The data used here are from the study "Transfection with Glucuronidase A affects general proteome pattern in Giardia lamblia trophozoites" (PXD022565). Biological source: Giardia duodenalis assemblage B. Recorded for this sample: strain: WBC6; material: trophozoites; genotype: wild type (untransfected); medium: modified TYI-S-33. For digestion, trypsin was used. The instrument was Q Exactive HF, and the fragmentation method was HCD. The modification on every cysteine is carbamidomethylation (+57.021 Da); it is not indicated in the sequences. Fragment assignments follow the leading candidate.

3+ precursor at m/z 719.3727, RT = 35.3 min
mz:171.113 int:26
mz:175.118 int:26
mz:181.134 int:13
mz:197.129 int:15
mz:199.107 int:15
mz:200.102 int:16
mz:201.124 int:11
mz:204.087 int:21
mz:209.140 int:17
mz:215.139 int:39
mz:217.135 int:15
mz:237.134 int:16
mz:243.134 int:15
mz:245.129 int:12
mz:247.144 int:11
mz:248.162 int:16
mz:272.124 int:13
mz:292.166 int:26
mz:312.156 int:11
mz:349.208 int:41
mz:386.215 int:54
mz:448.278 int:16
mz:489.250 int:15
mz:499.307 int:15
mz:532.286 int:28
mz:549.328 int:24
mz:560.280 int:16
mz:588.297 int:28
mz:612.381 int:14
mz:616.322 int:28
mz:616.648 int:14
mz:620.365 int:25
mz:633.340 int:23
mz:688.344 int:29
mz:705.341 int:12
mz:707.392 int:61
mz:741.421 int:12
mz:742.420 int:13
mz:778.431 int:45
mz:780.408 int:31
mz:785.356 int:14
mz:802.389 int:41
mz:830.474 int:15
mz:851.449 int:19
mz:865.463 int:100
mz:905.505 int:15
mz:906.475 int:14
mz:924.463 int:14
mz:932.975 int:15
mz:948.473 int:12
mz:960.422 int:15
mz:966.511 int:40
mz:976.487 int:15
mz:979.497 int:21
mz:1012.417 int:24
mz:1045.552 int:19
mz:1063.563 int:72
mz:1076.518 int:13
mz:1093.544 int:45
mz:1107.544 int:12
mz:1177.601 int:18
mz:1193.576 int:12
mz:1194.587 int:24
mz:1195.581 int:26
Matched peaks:
  248.16 y2 +TK
  349.21 y3 +T
  448.28 y4 +V
  549.33 y5 +T
  620.37 y6 +A
  707.39 y7 +S
  778.43 y8 +A
  865.46 y9 +S
  966.51 y10 +T
  1063.56 y11 +P
  532.29 y11^2+
  1177.60 y12 +N
  932.98 y18^2+
  292.17 b2 +KY
  633.34 b5 +PPF
  780.41 b6 +F
  851.45 b7 +A
  979.50 b8 +Q
  1093.54 b9 +N
  1045.55 y11-H2O
  924.46 y18-NH3^2+
  1076.52 b9-NH3
  171.11 internal-PT-CO
  199.11 internal-PT
  200.10 internal-AQ
  201.12 internal-TV
  217.14 internal-PF-CO
  245.13 internal-PF
  489.25 internal-PPFF
  688.34 internal-PPFFAQ
Interpretation: KYPPFFAQNPTSASATVTTK
Match confidence: confident
Calculated monoisotopic mass: 2155.0950 Da | Mass error: +0.6 ppm | Backbone bonds with an ion: 15 of 19 | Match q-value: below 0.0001